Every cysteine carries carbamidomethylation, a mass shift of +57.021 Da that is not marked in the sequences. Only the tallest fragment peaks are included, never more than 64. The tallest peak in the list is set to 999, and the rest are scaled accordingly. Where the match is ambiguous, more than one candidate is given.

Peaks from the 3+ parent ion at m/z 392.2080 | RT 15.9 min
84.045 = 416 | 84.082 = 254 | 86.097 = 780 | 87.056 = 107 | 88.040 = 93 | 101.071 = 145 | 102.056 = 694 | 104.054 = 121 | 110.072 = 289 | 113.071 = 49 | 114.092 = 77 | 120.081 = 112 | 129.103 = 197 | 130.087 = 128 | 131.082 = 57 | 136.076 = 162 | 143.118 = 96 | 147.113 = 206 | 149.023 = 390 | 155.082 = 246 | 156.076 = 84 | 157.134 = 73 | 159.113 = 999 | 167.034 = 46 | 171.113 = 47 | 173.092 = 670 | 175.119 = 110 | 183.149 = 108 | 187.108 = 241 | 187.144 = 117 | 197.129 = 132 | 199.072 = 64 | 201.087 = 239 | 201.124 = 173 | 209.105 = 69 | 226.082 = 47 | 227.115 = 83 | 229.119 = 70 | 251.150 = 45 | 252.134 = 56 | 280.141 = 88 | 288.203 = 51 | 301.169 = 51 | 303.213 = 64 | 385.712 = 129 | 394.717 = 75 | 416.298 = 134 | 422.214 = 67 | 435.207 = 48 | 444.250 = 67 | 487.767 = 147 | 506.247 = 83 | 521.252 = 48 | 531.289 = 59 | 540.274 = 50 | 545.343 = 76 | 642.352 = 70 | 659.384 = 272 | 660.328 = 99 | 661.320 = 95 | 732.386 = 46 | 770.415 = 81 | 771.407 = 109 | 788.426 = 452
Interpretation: AESVENELRK, probability 0.99
PTMs: none; Elemental formula: C48H83N15O19; Calculated mass: 1173.5990 Da; Explained intensity: 51%; Bond coverage: 8 of 9; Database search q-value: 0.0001
What each peak is:
Imm-E-H2O 84.045
Imm-K-NH3 84.082
Imm-L/I 86.097
Imm-N 87.056
Imm-E 102.056
y1-H2O 129.103
y1-NH3 130.087
y1 147.113
a2 173.092
b2 201.087
y2 303.213
y6-H2O(2+) 385.712
y6(2+) 394.717
y3 416.298
y7(2+) 444.250
y8(2+) 487.767
y4 545.343
y5-NH3 642.352
y5 659.384
y6-H2O 770.415
y6-NH3 771.407
y6 788.426

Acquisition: Proteins were cut into peptides with trypsin. Precursors were fragmented using HCD.